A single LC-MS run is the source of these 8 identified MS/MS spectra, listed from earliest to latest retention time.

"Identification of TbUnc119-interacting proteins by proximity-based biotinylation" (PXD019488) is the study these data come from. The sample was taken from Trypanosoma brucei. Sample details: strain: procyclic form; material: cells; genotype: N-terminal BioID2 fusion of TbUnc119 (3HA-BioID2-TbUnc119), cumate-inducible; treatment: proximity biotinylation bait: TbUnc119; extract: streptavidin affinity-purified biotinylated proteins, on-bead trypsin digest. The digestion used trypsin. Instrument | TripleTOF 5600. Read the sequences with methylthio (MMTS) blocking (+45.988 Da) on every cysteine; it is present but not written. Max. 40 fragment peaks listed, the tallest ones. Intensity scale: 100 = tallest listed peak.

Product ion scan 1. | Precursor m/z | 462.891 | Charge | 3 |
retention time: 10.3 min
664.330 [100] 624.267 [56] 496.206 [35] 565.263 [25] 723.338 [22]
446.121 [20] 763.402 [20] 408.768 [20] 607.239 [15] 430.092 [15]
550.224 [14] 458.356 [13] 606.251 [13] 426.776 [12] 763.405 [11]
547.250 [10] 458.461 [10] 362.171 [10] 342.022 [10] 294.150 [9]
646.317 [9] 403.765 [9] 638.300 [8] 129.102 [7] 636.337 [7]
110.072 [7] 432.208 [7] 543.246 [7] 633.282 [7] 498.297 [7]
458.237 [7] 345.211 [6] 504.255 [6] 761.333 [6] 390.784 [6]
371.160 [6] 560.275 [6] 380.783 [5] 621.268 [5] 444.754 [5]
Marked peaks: 294.150 y2 +M(+15.99)K; 496.206 y4 +SD; 624.267 y5 +Q; 723.338 y6 +V; 362.171 y6++; 565.263 b5; 664.330 b6 +V; 763.402 b7 +V; 129.102 y1-H2O; 432.208 y4-CH4SO; 606.251 y5-H2O; 607.239 y5-NH3; 621.268 y11-NH3++; 547.250 b5-H2O; 646.317 b6-H2O; 636.337 a6
Matches:
- KFSDSVVQSDM(+15.99)K	90%
Calculated mass: 1385.6497 Da | Cleavages seen: 5 of 11 | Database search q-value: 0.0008 | Neutral mass: 1385.651 Da

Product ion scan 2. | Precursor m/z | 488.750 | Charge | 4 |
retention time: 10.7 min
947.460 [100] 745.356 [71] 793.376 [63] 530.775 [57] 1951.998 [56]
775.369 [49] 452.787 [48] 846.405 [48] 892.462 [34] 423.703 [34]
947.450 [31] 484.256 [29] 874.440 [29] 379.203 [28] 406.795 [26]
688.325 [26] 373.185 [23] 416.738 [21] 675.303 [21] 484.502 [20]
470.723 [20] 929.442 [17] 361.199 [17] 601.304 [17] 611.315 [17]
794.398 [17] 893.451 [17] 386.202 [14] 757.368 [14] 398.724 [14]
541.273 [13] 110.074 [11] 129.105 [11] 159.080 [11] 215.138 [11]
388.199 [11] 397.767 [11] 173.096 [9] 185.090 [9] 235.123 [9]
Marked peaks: 601.304 y5; 688.325 y6 +S; 745.356 y7 +G; 373.185 y7++; 846.405 y8 +T; 423.703 y8++; 947.450 y9 +T; 530.775 y10++ +I; 379.203 b3 +QLH; 793.376 b7; 892.462 b8 +V; 929.442 y9-H2O; 361.199 b3-H2O; 675.303 b6-NH3; 775.369 b7-H2O; 874.440 b8-H2O; 484.256 prec-H2O++++; 484.502 prec-NH3++++; 215.138 int IT; 110.074 imm. H
Matches:
- QLHPTDTVITTGSSHTTR	90%
Calculated mass: 1950.9759 Da | Cleavages seen: 8 of 17 | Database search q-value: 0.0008 | Protein: Translation initiation factor eIF2B subunit beta (Tb08.29H22.770, Q57VZ6) | Neutral mass: 1950.971 Da

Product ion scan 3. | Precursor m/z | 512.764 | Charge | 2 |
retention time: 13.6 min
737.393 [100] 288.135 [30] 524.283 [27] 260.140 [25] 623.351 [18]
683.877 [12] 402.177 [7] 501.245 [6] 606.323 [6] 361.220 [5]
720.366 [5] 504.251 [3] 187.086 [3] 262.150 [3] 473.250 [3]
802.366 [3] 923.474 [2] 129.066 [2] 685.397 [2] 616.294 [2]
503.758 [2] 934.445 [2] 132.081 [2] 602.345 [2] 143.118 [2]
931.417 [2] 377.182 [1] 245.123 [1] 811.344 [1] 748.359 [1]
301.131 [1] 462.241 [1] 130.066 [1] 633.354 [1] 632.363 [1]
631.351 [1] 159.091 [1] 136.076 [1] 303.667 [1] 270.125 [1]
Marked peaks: 262.150 y2 +SR; 361.220 y3 +V; 524.283 y4 +Y; 623.351 y5 +V; 737.393 y6 +N; 923.474 y7 +W; 462.241 y7++; 288.135 b2 +TW; 402.177 b3 +N; 501.245 b4 +V; 245.123 y2-NH3; 606.323 y5-NH3; 303.667 y5-NH3++; 720.366 y6-NH3; 270.125 b2-H2O; 260.140 a2; 473.250 a4; 503.758 prec-H2O++; 504.251 prec-NH3++; 301.131 int WN; 377.182 int NVY; 136.076 imm. Y; 159.091 imm. W
Matches:
- TWNVYVSR	99%
Calculated mass: 1023.5138 Da | Cleavages seen: 6 of 7 | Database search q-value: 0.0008 | Neutral mass: 1023.513 Da

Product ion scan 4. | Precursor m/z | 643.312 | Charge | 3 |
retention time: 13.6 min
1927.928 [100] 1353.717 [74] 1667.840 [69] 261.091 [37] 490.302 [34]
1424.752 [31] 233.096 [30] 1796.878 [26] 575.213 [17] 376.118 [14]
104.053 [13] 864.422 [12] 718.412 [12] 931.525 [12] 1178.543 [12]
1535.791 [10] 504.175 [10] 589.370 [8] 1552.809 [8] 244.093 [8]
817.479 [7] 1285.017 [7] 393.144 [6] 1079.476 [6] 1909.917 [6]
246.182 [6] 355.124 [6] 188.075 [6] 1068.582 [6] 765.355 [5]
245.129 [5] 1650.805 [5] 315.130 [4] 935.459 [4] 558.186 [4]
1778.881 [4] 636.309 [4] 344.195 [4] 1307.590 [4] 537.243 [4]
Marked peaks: 246.182 y2 +VK; 490.302 y4 +PF; 589.370 y5 +V; 718.412 y6 +E; 817.479 y7 +V; 931.525 y8 +N; 1068.582 y9 +H; 1353.717 y12 +PST; 1424.752 y13 +A; 1552.809 y14 +Q; 1667.840 y15 +D; 1796.878 y16 +E; 261.091 b2 +ME; 376.118 b3 +D; 504.175 b4 +Q; 575.213 b5 +A; 1535.791 y14-NH3; 1650.805 y15-NH3; 1778.881 y16-H2O; 558.186 b5-NH3; 233.096 a2; 1927.928 prec; 244.093 int DQ; 245.129 int PF; 315.130 int DQA; 344.195 int VPF; 537.243 int PSTHN; 636.309 int PSTHNV; 104.053 imm. M
Matches:
- MEDQAPSTHNVEVPFVK	99%
Calculated mass: 1926.9146 Da | Cleavages seen: 12 of 16 | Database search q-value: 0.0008 | Protein: Eukaryotic translation initiation factor 5A (eIF5A, Q387H6) | Neutral mass: 1926.914 Da

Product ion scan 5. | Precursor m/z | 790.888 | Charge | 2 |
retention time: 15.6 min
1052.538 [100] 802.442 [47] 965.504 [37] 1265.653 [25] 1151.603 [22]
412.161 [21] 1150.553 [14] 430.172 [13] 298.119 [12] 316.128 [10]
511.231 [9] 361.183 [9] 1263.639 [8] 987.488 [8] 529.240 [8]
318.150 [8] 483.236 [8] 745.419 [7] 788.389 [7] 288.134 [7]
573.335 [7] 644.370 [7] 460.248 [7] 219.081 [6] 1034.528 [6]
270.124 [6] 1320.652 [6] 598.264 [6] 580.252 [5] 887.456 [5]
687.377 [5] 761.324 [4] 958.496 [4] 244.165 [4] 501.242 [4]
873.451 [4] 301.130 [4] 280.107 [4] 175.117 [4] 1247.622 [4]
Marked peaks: 244.165 y2 +PK; 873.451 y7; 987.488 y8 +N; 1150.553 y9 +Y; 1263.639 y10 +L; 219.081 b2 +SM; 318.150 b3 +V
Matches:
- SMVLYNSQVEWPK	90%
Calculated mass: 1579.7705 Da | Cleavages seen: 6 of 12 | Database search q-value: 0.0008 | Protein: Uncharacterized protein (Tb08.26N11.420, Q581Y7) | Neutral mass: 1579.761 Da

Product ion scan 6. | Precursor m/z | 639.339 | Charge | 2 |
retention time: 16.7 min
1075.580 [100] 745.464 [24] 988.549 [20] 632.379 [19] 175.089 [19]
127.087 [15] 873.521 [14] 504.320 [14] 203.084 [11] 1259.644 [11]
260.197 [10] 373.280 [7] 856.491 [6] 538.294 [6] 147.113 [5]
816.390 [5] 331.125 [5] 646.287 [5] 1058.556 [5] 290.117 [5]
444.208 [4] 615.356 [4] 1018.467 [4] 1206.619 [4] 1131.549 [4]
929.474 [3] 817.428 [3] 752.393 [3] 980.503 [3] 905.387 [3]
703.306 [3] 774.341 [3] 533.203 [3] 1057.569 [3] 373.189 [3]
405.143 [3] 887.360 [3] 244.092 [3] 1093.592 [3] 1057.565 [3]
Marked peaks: 147.113 y1 +K; 260.197 y2 +L; 373.280 y3 +L; 504.320 y4 +M; 632.379 y5 +Q; 745.464 y6 +L; 873.521 y7 +Q; 988.549 y8 +D; 1075.580 y9 +S; 538.294 y9++; 1206.619 y10 +M; 203.084 b2 +AM; 290.117 b3 +S; 405.143 b4 +D; 533.203 b5 +Q; 646.287 b6 +L; 774.341 b7 +Q; 905.387 b8 +M; 1018.467 b9 +L; 1131.549 b10 +L; 615.356 y5-NH3; 856.491 y7-NH3; 1057.569 y9-H2O; 1058.556 y9-NH3; 175.089 a2; 244.092 int DQ; 331.125 int SDQ; 373.189 int LQM; 444.208 int SDQL
Matches:
- AMSDQLQMLLK	90%
Calculated mass: 1276.6519 Da | Cleavages seen: 10 of 10 | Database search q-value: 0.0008 | Protein: Prefoldin subunit, putative (Tb05.29K2.810, Q57VV5) | Neutral mass: 1276.663 Da

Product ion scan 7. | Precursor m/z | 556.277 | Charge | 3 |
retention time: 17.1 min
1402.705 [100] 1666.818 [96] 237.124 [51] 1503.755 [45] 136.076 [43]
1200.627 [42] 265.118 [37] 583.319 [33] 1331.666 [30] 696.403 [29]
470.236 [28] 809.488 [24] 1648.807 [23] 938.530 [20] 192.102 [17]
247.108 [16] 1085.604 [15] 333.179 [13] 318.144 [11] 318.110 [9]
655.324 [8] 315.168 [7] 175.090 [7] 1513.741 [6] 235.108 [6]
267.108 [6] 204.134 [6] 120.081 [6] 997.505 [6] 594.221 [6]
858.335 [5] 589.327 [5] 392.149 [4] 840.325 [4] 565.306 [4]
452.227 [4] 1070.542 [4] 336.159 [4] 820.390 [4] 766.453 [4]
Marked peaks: 204.134 y2 +GK; 333.179 y3 +E; 470.236 y4 +H; 583.319 y5 +L; 696.403 y6 +L; 809.488 y7 +L; 938.530 y8 +E; 1085.604 y9 +F; 1200.627 y10 +D; 1331.666 y11 +M; 1402.705 y12 +A; 1503.755 y13 +T; 265.118 b2 +YT; 336.159 b3 +A; 858.335 b7; 315.168 y3-H2O; 452.227 y4-H2O; 565.306 y5-H2O; 247.108 b2-H2O; 318.144 b3-H2O; 840.325 b7-H2O; 237.124 a2; 1666.818 prec; 267.108 int HE; 318.110 int AMD; 392.149 int DFE; 120.081 imm. F; 136.076 imm. Y
Matches:
- YTAMDFELLLHEGK	99%
Calculated mass: 1665.8072 Da | Cleavages seen: 12 of 13 | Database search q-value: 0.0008 | Protein: Pumillio RNA binding protein, putative (Tb10.26.0140, Q389G5) | Neutral mass: 1665.809 Da

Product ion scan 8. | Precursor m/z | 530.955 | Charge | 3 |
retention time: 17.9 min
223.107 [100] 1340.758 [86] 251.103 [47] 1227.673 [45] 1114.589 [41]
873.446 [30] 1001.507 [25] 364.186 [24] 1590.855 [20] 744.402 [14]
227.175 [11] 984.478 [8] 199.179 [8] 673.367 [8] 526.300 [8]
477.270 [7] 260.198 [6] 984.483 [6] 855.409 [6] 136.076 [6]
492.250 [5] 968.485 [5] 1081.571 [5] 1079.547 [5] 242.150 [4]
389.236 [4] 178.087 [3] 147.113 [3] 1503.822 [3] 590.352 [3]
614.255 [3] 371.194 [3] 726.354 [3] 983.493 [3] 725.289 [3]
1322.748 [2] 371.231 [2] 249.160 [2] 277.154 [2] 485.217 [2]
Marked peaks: 147.113 y1 +K; 260.198 y2 +L; 389.236 y3 +E; 526.300 y4 +H; 673.367 y5 +F; 744.402 y6 +A; 873.446 y7 +E; 1001.507 y8 +Q; 1114.589 y9 +L; 1227.673 y10 +L; 1340.758 y11 +L; 1503.822 y12 +Y; 251.103 b2 +SY; 364.186 b3 +L; 477.270 b4 +L; 590.352 b5 +L; 371.231 y3-H2O; 983.493 y8-H2O; 984.478 y8-NH3; 492.250 y8-H2O++; 1322.748 y11-H2O; 223.107 a2; 1590.855 prec; 199.179 int LL-CO; 227.175 int LL; 242.150 int LQ; 249.160 int YL-CO; 277.154 int YL; 371.194 int LQE; 485.217 int EAFH; 136.076 imm. Y
Matches:
- SYLLLQEAFHELK	99%
Calculated mass: 1589.8453 Da | Cleavages seen: 12 of 12 | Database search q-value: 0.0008 | Protein: Uncharacterized protein (Tb10.26.0960, Q389N1) | Neutral mass: 1589.843 Da